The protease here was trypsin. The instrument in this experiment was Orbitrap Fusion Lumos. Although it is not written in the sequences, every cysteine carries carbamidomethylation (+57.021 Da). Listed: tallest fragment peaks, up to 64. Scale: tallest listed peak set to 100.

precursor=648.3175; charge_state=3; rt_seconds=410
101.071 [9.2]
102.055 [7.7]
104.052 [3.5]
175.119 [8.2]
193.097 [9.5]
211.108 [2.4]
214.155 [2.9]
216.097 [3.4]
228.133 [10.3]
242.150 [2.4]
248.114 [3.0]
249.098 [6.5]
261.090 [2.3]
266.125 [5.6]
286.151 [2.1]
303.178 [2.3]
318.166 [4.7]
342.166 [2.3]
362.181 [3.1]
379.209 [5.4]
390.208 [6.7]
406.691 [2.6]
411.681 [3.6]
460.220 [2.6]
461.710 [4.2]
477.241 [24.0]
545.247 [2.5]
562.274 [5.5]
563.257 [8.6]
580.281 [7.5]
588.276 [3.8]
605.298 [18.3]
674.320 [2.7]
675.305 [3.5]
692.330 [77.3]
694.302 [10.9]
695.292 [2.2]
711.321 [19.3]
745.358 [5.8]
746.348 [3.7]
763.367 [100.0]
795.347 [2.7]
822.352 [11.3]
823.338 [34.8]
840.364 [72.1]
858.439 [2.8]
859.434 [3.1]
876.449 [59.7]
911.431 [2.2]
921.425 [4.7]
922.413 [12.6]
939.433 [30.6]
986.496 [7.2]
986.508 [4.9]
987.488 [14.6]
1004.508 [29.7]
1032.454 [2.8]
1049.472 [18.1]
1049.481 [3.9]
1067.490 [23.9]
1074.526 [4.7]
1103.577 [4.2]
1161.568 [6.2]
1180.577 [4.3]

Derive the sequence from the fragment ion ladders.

The precursor has m/z 648.3175 and charge 3+, which gives a neutral mass of 1941.931 Da.

y series | from C-terminus | start H2O + H+ (19.018):
y1 175.119: +156.101 = R
y2 303.178: +128.059 = Q
y3 390.208: +87.030 = S
y4 477.241: +87.033 = S
y5 605.298: +128.057 = Q
y6 692.330: +87.032 = S
y7 763.367: +71.037 = A
y8 876.449: +113.082 = L/I
y9 1004.508: +128.059 = Q
y10 1103.577: +99.069 = V
Between the last y ion and the whole peptide (MH+): 839.36 = a stretch of undetermined residues

b series, N-terminal residue first, counted from a proton (1.007):
b2 266.125: +265.118 = a mass that would fit H + Q
b3 379.209: +113.084 = L/I
b5 580.281: +201.072 = a mass that would fit N + S
b6 711.321: +131.040 = M
b7 840.364: +129.043 = E
b8 939.433: +99.069 = V
b9 1067.490: +128.057 = Q
b10 1180.577: +113.087 = L/I

From these steps alone: [265.118 Da]L[201.072 Da]MEVQLASQSSQR. Any L could be I.

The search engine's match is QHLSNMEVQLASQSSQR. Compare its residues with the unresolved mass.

QH weighs 265.117, for the gap of 265.118.
SN weighs 201.075, for the gap of 201.072.
Calculated mass 1941.933 Da; observed 1941.931 Da.

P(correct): 0.99
Peak annotations: [(101.071, "a1"), (102.055, "immonium E"), (104.052, "immonium M"), (175.119, "y1"), (214.155, "internal-QL-CO"), (216.097, "internal-SQ"), (228.133, "internal-VQ"), (242.150, "internal-QL"), (248.114, "b2-H2O"), (249.098, "b2-NH3"), (261.090, "internal-ME"), (266.125, "b2"), (286.151, "y2-NH3"), (303.178, "y2"), (362.181, "b3-NH3"), (379.209, "b3"), (390.208, "y3"), (411.681, "b7-H2O++"), (461.710, "b8-NH3++"), (477.241, "y4"), (562.274, "b5-H2O"), (563.257, "b5-NH3"), (580.281, "b5"), (588.276, "y5-NH3"), (605.298, "y5"), (674.320, "y6-H2O"), (675.305, "y6-NH3"), (692.330, "y6"), (694.302, "b6-NH3"), (711.321, "b6"), (745.358, "y7-H2O"), (763.367, "y7"), (822.352, "b7-H2O"), (823.338, "b7-NH3"), (840.364, "b7"), (858.439, "y8-H2O"), (876.449, "y8"), (921.425, "b8-H2O"), (922.413, "b8-NH3"), (939.433, "b8"), (986.496, "y9-H2O"), (987.488, "y9-NH3"), (1004.508, "y9"), (1049.481, "b9-H2O"), (1067.490, "b9"), (1103.577, "y10"), (1180.577, "b10")]